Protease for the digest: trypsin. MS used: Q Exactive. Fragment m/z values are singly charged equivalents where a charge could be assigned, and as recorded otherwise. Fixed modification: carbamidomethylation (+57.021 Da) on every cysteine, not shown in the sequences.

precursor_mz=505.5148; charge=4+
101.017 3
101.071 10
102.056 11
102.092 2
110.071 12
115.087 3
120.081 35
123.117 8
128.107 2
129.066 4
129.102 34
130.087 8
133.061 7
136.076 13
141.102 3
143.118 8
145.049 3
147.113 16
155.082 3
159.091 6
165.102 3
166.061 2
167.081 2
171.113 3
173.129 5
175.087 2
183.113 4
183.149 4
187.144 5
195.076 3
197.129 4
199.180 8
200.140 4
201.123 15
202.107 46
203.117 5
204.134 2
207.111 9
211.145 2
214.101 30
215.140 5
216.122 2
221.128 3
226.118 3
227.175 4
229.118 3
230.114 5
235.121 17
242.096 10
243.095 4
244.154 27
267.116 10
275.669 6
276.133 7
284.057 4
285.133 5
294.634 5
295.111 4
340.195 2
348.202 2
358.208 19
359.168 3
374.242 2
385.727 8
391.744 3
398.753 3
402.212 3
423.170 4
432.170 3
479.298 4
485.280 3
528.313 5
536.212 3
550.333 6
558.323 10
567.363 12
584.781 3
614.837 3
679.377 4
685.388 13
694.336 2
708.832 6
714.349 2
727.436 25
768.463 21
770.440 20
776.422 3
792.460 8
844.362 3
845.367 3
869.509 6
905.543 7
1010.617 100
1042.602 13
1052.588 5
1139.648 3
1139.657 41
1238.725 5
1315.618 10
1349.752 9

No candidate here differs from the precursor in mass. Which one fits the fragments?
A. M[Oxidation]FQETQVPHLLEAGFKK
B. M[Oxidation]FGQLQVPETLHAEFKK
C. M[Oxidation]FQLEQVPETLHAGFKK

A
Looking at matched b and y ions, we get 14 for A, 3 for B and 6 for C.

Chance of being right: 0.99
Fragment assignments: 101.071 -> Q immonium | 102.056 -> E immonium | 110.071 -> H immonium | 120.081 -> F immonium | 129.102 -> y(1)-H2O | 130.087 -> y(1)-NH3 | 147.113 -> y(1) | 267.116 -> a(2) | 275.669 -> y(5)++ | 276.133 -> AGF internal | 295.111 -> b(2) | 340.195 -> y(6)++ | 348.202 -> y(9)+++ | 423.170 -> b(3) | 479.298 -> y(4) | 550.333 -> y(5) | 679.377 -> y(6) | 792.460 -> y(7) | 905.543 -> y(8) | 1042.602 -> y(9) | 1139.657 -> y(10) | 1238.725 -> y(11) | 1349.752 -> y(12)-NH3